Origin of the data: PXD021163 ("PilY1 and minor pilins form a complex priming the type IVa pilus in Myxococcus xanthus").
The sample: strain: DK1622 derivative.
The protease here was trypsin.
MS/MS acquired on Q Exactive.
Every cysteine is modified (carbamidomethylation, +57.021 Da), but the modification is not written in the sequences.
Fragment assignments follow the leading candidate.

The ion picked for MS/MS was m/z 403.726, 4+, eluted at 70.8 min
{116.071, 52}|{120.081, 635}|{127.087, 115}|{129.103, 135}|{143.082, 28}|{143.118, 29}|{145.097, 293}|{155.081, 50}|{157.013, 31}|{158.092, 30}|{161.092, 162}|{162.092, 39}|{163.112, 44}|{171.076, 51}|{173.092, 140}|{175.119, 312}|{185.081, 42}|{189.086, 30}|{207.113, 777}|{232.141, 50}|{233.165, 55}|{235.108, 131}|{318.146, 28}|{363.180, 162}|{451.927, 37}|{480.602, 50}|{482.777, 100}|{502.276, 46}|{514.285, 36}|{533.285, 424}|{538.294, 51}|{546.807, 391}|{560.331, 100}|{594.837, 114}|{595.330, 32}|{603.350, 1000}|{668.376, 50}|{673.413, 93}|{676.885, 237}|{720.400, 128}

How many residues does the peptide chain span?
14 residues.

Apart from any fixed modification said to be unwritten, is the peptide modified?
Nope.

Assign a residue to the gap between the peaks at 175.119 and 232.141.
Spacing 57.022 -> glycine (G), residue mass 57.021.

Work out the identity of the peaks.
120.081 is imm F | 145.097 is a2 | 155.081 is b2-H2O | 158.092 is y1-NH3 | 161.092 is int. TS-CO | 171.076 is int. TS-H2O | 173.092 is b2 | 175.119 is y1 | 189.086 is int. TS | 207.113 is int. SF-CO | 232.141 is y2 | 235.108 is int. SF | 363.180 is y3 | 480.602 is y12 3+ | 482.777 is y8 2+ | 514.285 is y13 3+ | 533.285 is y5 | 538.294 is y9-NH3 2+ | 546.807 is y9 2+ | 560.331 is int. QRFK | 594.837 is y10-NH3 2+ | 603.350 is y10 2+ | 668.376 is y11-NH3 2+ | 676.885 is y11 2+ | 720.400 is y12 2+

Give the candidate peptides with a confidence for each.
1. ATSFLQRFKGLMGR, confident

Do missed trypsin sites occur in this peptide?
2 in total, after R7 and K9.

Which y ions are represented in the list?
y1, y2, y3, y5, y8, y9, y10, y11, y12 and y13.

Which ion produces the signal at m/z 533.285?
m/z 533.285 = y5; the last 5 residues (GLMGR), charge 1+.

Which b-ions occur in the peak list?
b2.